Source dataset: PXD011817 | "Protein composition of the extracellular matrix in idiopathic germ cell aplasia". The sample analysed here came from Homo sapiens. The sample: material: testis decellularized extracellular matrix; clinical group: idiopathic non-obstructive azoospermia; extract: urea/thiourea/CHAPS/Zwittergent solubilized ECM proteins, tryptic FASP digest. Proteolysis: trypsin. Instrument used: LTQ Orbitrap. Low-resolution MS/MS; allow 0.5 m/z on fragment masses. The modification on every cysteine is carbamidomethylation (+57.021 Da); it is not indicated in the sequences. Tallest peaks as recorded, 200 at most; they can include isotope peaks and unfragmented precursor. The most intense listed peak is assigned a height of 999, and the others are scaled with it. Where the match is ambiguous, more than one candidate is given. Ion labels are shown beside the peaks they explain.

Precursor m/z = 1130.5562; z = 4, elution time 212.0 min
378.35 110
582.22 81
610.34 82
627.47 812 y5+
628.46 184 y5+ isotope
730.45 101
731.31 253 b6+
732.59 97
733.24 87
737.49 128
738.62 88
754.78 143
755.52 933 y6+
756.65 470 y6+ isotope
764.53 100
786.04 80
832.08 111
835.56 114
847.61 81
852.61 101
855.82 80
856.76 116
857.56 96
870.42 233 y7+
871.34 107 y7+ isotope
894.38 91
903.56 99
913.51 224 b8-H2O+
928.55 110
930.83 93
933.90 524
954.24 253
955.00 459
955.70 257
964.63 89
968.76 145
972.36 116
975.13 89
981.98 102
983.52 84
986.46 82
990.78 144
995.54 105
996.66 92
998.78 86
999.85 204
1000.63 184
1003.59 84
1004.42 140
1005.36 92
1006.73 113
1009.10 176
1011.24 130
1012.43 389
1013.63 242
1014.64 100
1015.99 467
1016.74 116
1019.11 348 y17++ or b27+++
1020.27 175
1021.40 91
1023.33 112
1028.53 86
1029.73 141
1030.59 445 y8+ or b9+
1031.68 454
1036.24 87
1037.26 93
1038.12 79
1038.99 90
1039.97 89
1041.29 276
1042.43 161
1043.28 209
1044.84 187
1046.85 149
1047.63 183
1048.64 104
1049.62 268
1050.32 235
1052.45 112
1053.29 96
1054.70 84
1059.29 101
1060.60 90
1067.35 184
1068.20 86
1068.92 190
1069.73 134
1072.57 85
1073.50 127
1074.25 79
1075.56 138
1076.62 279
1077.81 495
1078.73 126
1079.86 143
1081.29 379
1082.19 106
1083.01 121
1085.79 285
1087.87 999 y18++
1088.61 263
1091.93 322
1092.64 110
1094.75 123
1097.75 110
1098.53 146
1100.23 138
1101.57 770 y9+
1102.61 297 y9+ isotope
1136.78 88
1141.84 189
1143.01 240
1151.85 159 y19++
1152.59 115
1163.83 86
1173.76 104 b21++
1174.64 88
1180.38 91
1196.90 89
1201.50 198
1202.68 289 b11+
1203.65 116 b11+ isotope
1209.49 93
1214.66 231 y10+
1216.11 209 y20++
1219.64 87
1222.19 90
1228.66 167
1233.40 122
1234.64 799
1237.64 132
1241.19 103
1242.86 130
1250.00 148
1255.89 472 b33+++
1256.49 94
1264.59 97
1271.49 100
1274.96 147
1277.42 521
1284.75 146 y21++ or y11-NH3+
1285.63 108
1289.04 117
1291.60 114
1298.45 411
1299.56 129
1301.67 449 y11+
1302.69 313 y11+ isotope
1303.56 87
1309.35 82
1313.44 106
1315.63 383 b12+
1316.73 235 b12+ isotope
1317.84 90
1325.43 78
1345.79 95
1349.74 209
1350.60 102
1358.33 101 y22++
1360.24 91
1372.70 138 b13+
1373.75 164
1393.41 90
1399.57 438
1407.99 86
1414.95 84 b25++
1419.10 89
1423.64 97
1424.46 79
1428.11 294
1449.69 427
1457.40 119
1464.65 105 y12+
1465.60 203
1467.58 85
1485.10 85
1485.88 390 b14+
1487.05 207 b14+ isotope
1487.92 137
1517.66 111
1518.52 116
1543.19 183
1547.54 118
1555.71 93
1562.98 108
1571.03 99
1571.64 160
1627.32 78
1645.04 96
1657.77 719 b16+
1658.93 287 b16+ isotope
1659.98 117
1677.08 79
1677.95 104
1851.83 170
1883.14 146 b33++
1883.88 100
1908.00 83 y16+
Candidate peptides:
1) ALCDRDVTVTAIGIGDM(ox)FHEKHESENLYSIACDKPQQVR (high, 98%)
Error: +13.1 ppm; Share of listed intensity explained: 31%; Cleavages seen: 19 of 38; Order taken from the database: A1-D6, V7-A11, G15-D16, F18-H19, H22-E23, S24-E25, N26-L27, A31-C32, P35-R39